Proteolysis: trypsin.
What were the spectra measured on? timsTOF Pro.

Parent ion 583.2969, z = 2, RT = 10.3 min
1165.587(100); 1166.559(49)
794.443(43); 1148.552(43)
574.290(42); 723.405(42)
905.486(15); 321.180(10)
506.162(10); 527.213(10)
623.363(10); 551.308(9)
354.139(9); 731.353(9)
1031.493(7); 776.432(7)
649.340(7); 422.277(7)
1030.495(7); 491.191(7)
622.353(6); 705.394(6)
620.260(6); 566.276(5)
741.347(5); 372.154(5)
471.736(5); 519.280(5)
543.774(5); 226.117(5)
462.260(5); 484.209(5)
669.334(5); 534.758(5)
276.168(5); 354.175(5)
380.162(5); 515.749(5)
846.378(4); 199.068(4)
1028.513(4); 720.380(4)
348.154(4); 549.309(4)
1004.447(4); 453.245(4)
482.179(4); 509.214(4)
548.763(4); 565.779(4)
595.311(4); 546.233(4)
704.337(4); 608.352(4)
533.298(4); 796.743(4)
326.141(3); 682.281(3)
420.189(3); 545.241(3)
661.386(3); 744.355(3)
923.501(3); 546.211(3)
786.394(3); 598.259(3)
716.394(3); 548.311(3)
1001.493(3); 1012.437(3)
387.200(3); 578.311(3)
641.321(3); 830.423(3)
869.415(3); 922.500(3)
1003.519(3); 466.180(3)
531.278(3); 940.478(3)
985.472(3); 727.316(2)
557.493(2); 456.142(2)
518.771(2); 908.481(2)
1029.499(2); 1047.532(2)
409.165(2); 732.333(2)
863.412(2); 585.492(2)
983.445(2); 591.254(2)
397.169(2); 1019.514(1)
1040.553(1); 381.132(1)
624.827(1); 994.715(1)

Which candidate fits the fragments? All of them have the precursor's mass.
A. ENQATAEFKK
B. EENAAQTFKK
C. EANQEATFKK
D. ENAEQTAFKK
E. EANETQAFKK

The answer is A.

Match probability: 0.99
Identified fragments: 1165.587 is precursor, 794.443 is y7, 574.290 is precursor-H2O 2+, 723.405 is y6, 905.486 is y8-NH3, 527.213 is b5-NH3, 551.308 is y4, 354.139 is b3-H2O, 776.432 is y7-H2O, 422.277 is y3, 622.353 is y5, 705.394 is y6-H2O, 372.154 is b3, 348.154 is AEF internal, 453.245 is y8-NH3 2+, 533.298 is y4-H2O, 922.500 is y8, 518.771 is y9 2+, 1019.514 is y9-NH3